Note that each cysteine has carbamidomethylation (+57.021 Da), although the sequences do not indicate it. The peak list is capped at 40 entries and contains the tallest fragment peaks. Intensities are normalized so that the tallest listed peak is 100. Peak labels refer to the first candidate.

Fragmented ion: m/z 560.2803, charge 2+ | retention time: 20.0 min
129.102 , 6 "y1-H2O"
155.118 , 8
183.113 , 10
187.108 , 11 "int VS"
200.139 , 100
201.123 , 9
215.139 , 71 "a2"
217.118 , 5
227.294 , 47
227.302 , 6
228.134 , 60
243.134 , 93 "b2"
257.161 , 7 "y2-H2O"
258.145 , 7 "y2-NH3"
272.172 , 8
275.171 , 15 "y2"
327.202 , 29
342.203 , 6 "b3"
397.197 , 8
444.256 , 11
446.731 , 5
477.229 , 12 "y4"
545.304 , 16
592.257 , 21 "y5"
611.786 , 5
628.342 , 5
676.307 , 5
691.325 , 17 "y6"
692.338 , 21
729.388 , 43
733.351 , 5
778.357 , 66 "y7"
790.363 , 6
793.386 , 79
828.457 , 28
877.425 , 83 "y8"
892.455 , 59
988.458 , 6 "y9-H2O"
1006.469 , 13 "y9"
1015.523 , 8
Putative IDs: {"LEVSVDSDQK": 0.99}
Explained intensity: 43%; Cleavages seen: 7 of 9; Protein match: Integrin alpha-V (ITGAV, P06756); Taxon: Homo sapiens; Neutral mass: 1118.546 Da
Probably co-isolated: NLVTM[Oxidation]TTAPR (2+, m/z 560.29): b2 228.134, y2 272.172, b3 327.202, y4 444.256, y5 545.304, y6 692.338, y7 793.386, y8 892.455

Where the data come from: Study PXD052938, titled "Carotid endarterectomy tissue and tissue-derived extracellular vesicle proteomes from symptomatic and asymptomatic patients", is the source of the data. The analysed material came from Homo sapiens. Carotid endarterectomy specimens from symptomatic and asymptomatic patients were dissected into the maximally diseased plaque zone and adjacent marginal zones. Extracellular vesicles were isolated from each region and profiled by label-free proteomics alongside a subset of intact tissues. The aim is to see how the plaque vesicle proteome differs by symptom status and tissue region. Proteins were subjected to digestion with trypsin. Recorded with HCD fragmentation (instrument: Orbitrap Exploris 480).